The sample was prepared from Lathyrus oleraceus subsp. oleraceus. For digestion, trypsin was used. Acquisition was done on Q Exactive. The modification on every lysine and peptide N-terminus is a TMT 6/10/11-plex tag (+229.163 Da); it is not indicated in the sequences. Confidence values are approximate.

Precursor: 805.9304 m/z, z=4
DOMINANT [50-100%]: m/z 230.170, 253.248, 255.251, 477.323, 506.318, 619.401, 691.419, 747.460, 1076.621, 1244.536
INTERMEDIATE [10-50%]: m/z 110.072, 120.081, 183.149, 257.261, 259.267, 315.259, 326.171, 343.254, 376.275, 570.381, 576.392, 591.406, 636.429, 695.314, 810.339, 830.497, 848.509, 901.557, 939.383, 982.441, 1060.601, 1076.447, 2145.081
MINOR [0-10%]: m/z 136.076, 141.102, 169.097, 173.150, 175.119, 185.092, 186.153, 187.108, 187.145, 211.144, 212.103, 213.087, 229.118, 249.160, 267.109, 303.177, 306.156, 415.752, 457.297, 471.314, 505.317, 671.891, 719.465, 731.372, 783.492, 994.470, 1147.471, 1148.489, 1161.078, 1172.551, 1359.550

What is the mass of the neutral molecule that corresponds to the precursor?
3219.692 Da, i.e. (m/z − 1.00728) × 4.

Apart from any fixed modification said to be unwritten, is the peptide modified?
No modification to report.

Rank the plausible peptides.
1) LYIQTIDPAHEDRFEFDPLDVTK [very strong]

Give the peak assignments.
376.275 y1; 477.323 y2; 576.392 y3; 691.419 y4; 901.557 y6; 2145.081 y16; 343.254 b1; 506.318 b2; 619.401 b3; 747.460 b4; 848.509 b5; 1076.621 b7; 830.497 b5-H2O; 315.259 a1; 591.406 a3; 719.465 a4; 141.102 int. PA-CO; 169.097 int. PA; 183.149 int. PL-CO; 185.092 int. DP-CO; 211.144 int. PL; 213.087 int. DP; 229.118 int. ID; 267.109 int. HE; 306.156 int. PAH; 326.171 int. IDP; 110.072 immonium H; 120.081 immonium F; 136.076 immonium Y; 230.170 whole tag

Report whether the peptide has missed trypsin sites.
No cut occurred after R13, so the count is 1.

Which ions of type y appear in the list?
y1, y2, y3, y4, y6 and y16.

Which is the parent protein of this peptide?
Catalase (P25890, Pisum sativum), residues 269 to 291 (other genes whose proteins hold it: 1).